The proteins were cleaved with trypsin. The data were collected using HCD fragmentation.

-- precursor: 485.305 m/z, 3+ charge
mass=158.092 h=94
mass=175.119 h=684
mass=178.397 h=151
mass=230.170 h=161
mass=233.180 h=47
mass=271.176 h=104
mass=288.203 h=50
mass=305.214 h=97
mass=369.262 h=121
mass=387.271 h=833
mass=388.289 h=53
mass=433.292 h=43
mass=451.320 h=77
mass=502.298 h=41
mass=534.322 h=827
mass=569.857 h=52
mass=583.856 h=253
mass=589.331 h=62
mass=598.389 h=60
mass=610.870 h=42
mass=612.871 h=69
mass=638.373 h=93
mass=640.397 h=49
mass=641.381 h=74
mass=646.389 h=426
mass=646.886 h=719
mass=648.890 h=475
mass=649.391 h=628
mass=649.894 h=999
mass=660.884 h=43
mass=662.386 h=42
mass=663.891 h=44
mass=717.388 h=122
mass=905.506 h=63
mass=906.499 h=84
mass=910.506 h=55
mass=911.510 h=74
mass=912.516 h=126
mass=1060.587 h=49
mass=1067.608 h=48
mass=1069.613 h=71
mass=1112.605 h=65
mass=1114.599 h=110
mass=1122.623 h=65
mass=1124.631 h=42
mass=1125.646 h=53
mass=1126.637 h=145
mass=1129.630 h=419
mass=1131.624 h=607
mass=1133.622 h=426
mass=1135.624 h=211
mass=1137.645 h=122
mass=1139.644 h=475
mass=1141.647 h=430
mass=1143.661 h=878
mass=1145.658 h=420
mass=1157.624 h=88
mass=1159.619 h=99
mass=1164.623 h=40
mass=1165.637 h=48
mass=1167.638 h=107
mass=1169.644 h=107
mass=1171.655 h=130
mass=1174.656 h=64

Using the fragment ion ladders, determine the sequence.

From precursor m/z 485.305 and charge 3+, the neutral mass comes to 1452.893 Da.

y ladder (C-terminus first), start = water + proton (19.018):
y1 175.119: +156.101 = R
y2 288.203: +113.084 = L/I
y3 387.271: +99.068 = V
y4 502.298: +115.027 = D
y5 589.331: +87.033 = S
y6 717.388: +128.057 = Q
Subtracting the last y ion from MH+: 736.51 = K(+304.21) with the terminal +304.21

Record: peptide [TMTpro]-K[TMTpro]QSDVLR, matched; mass 1452.891 Da, calculated. Caveat: nothing in these steps tells L from I.

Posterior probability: 99%
Explained peaks: y1-NH3 at 158.092, y1 at 175.119, y2-NH3 at 271.176, y2 at 288.203, intact tag at 305.214, b1²⁺ at 369.262, y3 at 387.271, b2²⁺ at 433.292, y4 at 502.298, b4²⁺ at 534.322, b5²⁺ at 583.856, y5 at 589.331, b6²⁺ at 640.397, y6 at 717.388